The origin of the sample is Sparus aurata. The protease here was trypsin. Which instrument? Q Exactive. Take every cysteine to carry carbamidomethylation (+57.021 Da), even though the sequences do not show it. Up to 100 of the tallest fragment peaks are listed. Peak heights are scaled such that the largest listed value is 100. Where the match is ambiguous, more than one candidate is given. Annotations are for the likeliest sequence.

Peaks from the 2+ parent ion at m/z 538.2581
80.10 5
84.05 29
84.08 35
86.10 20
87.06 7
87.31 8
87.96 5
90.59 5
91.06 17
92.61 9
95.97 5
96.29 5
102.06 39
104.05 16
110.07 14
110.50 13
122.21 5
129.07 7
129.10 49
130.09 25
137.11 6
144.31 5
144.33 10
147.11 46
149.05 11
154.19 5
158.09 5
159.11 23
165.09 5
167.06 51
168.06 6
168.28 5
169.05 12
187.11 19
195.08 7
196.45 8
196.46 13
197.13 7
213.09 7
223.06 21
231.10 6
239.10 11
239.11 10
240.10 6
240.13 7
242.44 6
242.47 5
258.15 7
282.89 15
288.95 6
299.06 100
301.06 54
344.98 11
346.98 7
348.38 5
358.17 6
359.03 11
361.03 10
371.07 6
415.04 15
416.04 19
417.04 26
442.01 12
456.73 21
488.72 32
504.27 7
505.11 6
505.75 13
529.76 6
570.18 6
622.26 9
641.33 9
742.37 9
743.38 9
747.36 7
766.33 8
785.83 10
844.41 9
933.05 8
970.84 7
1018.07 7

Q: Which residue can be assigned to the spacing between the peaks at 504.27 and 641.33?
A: The observed gap, 137.06, agrees with the residue mass of histidine (H), 137.06.

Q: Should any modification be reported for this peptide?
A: Yes, it is modified: oxidation on M3.

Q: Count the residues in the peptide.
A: Its length is 9 residues.

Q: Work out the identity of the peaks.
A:
ion	m/z
y1-H2O	129.10
y1	147.11
E immonium	102.06
K-NH3 immonium	84.08
y8++	488.72
E-H2O immonium	84.05
y1-NH3	130.09
a2	159.11
y8-CH4SO++	456.73
L/I immonium	86.10
b2	187.11
M immonium	104.05
H immonium	110.07
y6	742.37
y5	641.33
y2-H2O	258.15
y4	504.27

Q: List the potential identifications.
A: VSM[+15.9949]THDLEK (confidence 0.99)

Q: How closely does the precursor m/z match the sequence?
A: The computed m/z is 538.2581; the error is therefore +0.1 ppm.

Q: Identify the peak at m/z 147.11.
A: The ion at m/z 147.11 is y1, corresponding to the last residue (K), charge 1+.